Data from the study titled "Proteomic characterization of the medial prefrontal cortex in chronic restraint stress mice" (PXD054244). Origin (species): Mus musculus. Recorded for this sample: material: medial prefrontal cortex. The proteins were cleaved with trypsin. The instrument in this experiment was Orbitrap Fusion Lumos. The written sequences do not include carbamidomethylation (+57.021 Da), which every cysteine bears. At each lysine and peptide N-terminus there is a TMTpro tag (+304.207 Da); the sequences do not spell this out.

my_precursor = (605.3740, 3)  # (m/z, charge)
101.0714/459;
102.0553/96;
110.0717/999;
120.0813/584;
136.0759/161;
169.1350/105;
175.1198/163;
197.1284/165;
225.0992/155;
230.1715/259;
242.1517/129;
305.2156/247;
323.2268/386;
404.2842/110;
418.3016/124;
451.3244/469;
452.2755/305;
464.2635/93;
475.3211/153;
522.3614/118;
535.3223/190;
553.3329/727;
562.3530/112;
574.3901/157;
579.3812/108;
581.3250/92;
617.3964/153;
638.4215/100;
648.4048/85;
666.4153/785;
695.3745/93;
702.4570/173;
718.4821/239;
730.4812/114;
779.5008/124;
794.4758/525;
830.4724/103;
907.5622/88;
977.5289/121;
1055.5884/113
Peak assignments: 451.3244 [y(1) +K] | 579.3812 [y(2) +Q] | 779.5008 [y(4) +LS] | 553.3329 [b(2) +FT] | 666.4153 [b(3) +I] | 794.4758 [b(4) +Q] | 907.5622 [b(5) +L] | 562.3530 [y(2)-NH3] | 535.3223 [b(2)-H2O] | 648.4048 [b(3)-H2O] | 638.4215 [a(3)] | 242.1517 [internal IQ] | 101.0714 [Q immonium] | 120.0813 [F immonium] | 305.2156 [tag ion]
Best match: FTIQLQLSQK, very strong
PTMs: only the fixed ones | Monoisotopic mass: 1813.0959 Da | Bond coverage: 7 of 9 | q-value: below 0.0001 | Source protein: Centrosomal protein of 170 kDa (Cep170, Q6A065) | Position in protein: 115-124 | Precursor neutral mass: 1813.100 Da | Order not fixed by the main ion series: F1-T2, L7-S8